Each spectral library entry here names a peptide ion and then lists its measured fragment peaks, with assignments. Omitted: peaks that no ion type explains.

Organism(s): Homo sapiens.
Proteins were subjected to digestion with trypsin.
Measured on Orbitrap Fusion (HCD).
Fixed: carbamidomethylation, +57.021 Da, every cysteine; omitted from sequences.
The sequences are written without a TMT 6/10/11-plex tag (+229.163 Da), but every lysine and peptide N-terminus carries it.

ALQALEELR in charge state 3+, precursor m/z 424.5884
157.134 10 int AL-28
158.092 19 y1-17
175.119 54 y1
185.128 4 int AL
215.138 15 int LE-28
230.170 18 tag ion
231.097 7 int EE-28
241.081 5 int EE-18
243.134 7 int LE
259.092 9 int EE
271.176 16 y2-17
273.211 14 a1
288.202 59 y2
301.207 70 b1
314.168 3 int ALE
386.298 12 a2
399.237 5 y3-18
400.221 4 y3-17
414.291 87 b2
417.245 29 y3
443.216 3 int ALEE
514.354 14 a3
525.326 3 b3-17
528.275 18 y4-18
542.349 100 b3
546.287 80 y4
585.391 13 a4
596.359 10 b4-17
613.384 49 b4
659.370 35 y5
730.411 21 y6
Confidence: confident, 99%

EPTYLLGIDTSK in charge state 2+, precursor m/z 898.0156
136.075 20 Imm-Y
171.113 4 int LG
181.096 6 int PT-18
199.106 6 int PT
230.170 100 tag ion
331.217 43 a1
344.159 9 int PTY-18
359.211 63 b1
362.169 11 int PTY
376.274 24 y1
456.269 5 b2
463.306 13 y2
475.254 7 int PTYL
529.320 5 a3
557.311 10 b3
564.354 36 y3
588.334 3 int PTYLL
645.361 3 int PTYLLG
679.381 21 y4
692.378 12 a4
720.375 23 b4
792.466 7 y5
805.462 7 a5
833.458 24 b5
849.487 35 y6
889.007 4 precursor-18^2
918.543 3 a6
946.543 11 b6
962.572 23 y7
1003.564 12 b7
1075.649 12 y8
1231.668 9 b9
1238.710 5 y9
1436.816 24 y11
Confidence: confident, 99%